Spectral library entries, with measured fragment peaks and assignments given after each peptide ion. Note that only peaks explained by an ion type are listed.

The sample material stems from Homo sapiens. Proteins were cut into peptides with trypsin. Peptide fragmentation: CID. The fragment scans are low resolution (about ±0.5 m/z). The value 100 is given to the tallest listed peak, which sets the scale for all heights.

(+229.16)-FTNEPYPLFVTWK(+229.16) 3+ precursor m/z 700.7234
[
1) 376.36 51 [y1]
2) 377.35 9 [y1 13C]
3) 551.34 4 [y7-H2O 2+]
4) 560.54 16 [y7 2+]
5) 562.36 39 [y2]
6) 563.38 14 [y2 13C]
7) 596.70 15 [b8 2+]
8) 663.40 35 [y3]
9) 664.40 14 [y3 13C]
10) 670.04 55 [b9 2+]
11) 694.69 8 [precursor-H2O 3+]
12) 719.61 42 [b10 2+]
13) 761.15 24 [b11-H2O 2+]
14) 770.15 88 [b11 2+]
15) 854.18 100 [b12-H2O 2+]
16) 863.15 15 [b12 2+]
17) 981.48 20 [b6]
18) 1191.73 6 [b8]
]
Match confidence: secure

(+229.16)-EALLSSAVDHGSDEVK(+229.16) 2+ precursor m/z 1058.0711
[
1) 543.37 12 [b3]
2) 604.37 16 [y3]
3) 806.47 9 [y5]
4) 863.58 18 [y6]
5) 883.50 15 [b7-H2O]
6) 901.54 12 [b7]
7) 1000.57 100 [y7 or b8]
8) 1048.94 18 [precursor-H2O 2+]
9) 1115.59 76 [y8]
10) 1116.62 20 [y8 13C]
11) 1214.73 13 [y9]
12) 1252.73 11 [b10]
13) 1459.77 12 [y12]
14) 1460.74 9 [y12 13C]
15) 1511.89 21 [b13]
]
Match confidence: secure

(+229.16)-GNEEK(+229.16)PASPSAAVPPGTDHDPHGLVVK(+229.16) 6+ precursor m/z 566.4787
[
1) 376.38 9 [y1]
2) 475.37 9 [y2]
3) 489.93 100 [y7 2+]
4) 508.93 52 [b5 2+]
5) 530.16 7 [b3]
6) 557.56 34 [b6 2+]
7) 592.93 11 [b7 2+]
8) 636.52 60 [b8 2+]
9) 659.21 8 [b4]
]
Match confidence: probable